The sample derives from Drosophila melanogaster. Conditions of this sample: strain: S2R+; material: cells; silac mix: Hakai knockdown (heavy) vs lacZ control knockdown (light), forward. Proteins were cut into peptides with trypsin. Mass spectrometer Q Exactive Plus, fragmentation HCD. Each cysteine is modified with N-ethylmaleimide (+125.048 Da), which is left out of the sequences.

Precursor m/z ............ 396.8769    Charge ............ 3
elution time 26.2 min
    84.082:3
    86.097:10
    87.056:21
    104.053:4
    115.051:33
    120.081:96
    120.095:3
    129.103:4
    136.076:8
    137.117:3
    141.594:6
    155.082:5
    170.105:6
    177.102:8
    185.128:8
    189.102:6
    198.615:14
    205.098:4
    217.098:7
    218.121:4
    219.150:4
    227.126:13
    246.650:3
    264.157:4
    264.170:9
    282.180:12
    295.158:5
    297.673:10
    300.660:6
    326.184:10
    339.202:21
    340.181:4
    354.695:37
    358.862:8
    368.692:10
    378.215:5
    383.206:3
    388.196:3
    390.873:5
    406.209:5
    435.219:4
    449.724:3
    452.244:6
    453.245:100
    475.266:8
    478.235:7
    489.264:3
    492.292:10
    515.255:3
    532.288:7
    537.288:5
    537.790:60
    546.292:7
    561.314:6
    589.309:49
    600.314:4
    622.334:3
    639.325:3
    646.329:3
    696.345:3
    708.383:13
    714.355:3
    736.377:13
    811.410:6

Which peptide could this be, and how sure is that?
GGPR[+10.0083]PGGFGGGPR[+10.0083]
Assignment confidence: firm
Other candidates: none close

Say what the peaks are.
y_1 185.128 | y_2 282.180 | y_2^2 141.594 | y_3 339.202 | y_3^2 170.105 | y_4^2 198.615 | y_5 453.245 | y_5^2 227.126 | y_6 600.314 | y_6^2 300.660 | y_8 714.355 | y_9 811.410 | y_9^2 406.209 | y_10^2 489.264 | y_11^2 537.790 | y_11^3 358.862 | b_2 115.051 | b_4 378.215 | b_5 475.266 | b_6 532.288 | b_7 589.309 | b_7^2 295.158 | b_8 736.377 | b_8^2 368.692 | y_2-H2O 264.170 | b_6-NH3 515.255 | b_9-H2O^2 388.196 | a_2 87.056 | a_7 561.314 | a_8 708.383 | parent-H2O^3 390.873 | internal-GP 155.082 | internal-GF-CO 177.102 | internal-GF 205.098 | internal-PR[+10.0083]PGGF 622.334 | Imm-F 120.081